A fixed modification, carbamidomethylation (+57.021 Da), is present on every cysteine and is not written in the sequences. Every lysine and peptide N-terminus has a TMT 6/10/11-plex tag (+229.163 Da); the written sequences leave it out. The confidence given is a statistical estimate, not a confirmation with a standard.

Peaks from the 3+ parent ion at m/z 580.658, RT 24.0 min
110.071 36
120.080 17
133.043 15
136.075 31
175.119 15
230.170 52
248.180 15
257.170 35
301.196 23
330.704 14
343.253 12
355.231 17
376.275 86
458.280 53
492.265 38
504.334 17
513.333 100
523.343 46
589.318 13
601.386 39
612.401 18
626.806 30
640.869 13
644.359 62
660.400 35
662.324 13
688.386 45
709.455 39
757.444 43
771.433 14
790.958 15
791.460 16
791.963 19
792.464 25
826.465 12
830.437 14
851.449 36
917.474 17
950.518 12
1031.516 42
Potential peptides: {"IN(deam)WICNPVHK": 0.99}
Chemical formula: C74[13C]8H128N18[15N]2O19S; Cleavages seen: 9 of 9; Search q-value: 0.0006; Protein: Ribosomal protein L15 (CTHT_0002100, G0RZ88); Organism: Chaetomium thermophilum; Observed mass: 1738.952 Da; Stretches of unproven order: none
Ion assignments:
376.275 y1
513.333 y2
257.170 y2^2+
612.401 y3
709.455 y4
355.231 y4^2+
492.265 y6^2+
343.253 b1
458.280 b2
644.359 b3
757.444 b4
917.474 b5
1031.516 b6
110.071 imm(H)
133.043 imm(C(cam))
230.170 whole tag

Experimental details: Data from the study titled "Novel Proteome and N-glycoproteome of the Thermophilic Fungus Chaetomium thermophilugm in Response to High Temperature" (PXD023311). The sample was taken from Thermochaetoides thermophila. Experimental condition: strain: CGMCC 3.17990; material: mycelium; medium: CCM medium; time: 3 days growth; temperature: 30, 50 and 55 °C mixed in one TMT set; fraction: 16. Digestion enzyme: trypsin. Precursors were fragmented using HCD; instrument: Q Exactive Plus.